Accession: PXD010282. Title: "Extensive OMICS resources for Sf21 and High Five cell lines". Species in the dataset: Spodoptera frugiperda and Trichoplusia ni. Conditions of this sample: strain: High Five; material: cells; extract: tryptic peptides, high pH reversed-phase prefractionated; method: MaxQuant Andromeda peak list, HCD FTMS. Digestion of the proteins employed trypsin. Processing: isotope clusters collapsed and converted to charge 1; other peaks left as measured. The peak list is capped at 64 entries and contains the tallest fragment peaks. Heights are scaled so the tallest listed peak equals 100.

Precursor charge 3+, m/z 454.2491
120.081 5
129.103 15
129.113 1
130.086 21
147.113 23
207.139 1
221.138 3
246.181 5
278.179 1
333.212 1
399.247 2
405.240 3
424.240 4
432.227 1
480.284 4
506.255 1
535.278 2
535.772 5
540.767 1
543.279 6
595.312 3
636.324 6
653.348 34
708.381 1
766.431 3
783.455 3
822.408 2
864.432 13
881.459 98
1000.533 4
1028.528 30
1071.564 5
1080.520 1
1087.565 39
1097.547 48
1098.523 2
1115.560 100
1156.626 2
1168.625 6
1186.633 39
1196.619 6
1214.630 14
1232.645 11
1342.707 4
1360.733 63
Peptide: RQRPDIDFSVK (99%)
Elemental formula: C59H97N19O18
Monoisotopic mass: 1359.7259 Da
Mass error: -0.3 ppm
Explained intensity: 91%
Bonds covered: 7 of 10
Fragment ions:
- 120.081: imm F
- 129.103: y(1)-H2O
- 129.113: a(1)
- 130.086: y(1)-NH3
- 147.113: y(1)
- 221.138: b(3)²⁺
- 246.181: y(2)
- 333.212: y(3)
- 424.240: b(3)-NH3
- 432.227: b(7)-H2O²⁺
- 480.284: y(4)
- 506.255: b(8)-NH3²⁺
- 595.312: y(5)
- 636.324: b(5)-NH3
- 653.348: b(5)
- 766.431: b(6)
- 864.432: b(7)-NH3
- 881.459: b(7)
- 1000.533: a(8)
- 1028.528: b(8)
- 1087.565: a(9)
- 1097.547: b(9)-H2O
- 1115.560: b(9)
- 1186.633: y(10)-H2O
- 1196.619: b(10)-H2O
- 1214.630: b(10)
- 1360.733: parent